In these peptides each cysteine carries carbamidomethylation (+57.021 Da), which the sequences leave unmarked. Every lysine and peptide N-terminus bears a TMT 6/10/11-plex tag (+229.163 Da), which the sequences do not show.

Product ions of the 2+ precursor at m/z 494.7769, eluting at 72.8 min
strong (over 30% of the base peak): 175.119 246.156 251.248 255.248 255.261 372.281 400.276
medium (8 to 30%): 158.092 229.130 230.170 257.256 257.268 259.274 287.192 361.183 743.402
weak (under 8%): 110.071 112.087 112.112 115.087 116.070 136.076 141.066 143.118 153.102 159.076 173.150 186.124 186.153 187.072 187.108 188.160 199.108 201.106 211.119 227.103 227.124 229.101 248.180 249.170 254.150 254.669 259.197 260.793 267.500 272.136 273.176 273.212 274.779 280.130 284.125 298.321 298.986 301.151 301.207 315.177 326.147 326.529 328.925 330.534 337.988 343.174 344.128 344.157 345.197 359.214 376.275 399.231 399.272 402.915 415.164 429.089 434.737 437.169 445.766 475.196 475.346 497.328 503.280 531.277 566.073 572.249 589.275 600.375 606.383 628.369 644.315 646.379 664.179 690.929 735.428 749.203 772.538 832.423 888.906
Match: GIPMN[Deamidated]AR
Estimated confidence: confident
Mods: deamidation on N5
Error: +1.8 ppm
Explained intensity: 52%
Bond coverage: 6 of 6
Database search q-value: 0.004
Protein's organism: Cyprinodon variegatus
Stretches of unproven order: none
Fragment annotation:
m/z 175.119: y1+ +R
m/z 246.156: y2+ +A
m/z 361.183: y3+ +N[Deamidated]
m/z 589.275: y5+ +PM
m/z 287.192: b1+ +G
m/z 400.276: b2+ +I
m/z 497.328: b3+ +P
m/z 628.369: b4+ +M
m/z 743.402: b5+ +N[Deamidated]
m/z 158.092: y1-NH3+
m/z 229.130: y2-NH3+
m/z 344.157: y3-NH3+
m/z 475.196: y4-NH3+
m/z 572.249: y5-NH3+
m/z 343.174: y6-NH3++
m/z 259.197: a1+
m/z 372.281: a2+
m/z 600.375: a4+
m/z 159.076: internal-N[Deamidated]A-CO
m/z 187.072: internal-N[Deamidated]A
m/z 201.106: internal-PM-CO
m/z 229.101: internal-PM
m/z 344.128: internal-PMN[Deamidated]
m/z 415.164: internal-PMN[Deamidated]A
m/z 112.087: immonium R-NH3
m/z 230.170: cleaved tag

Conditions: The origin of the sample is Cyprinodon variegatus. Experimental condition: run type: fraction series; material: liver; sex: male; TMT mix: 5 ethinyl estradiol 100 ng/L pools and 5 solvent control (DMSO) pools; time: 7 days exposure. The enzyme used for digestion was trypsin. Recorded on LTQ Orbitrap Elite.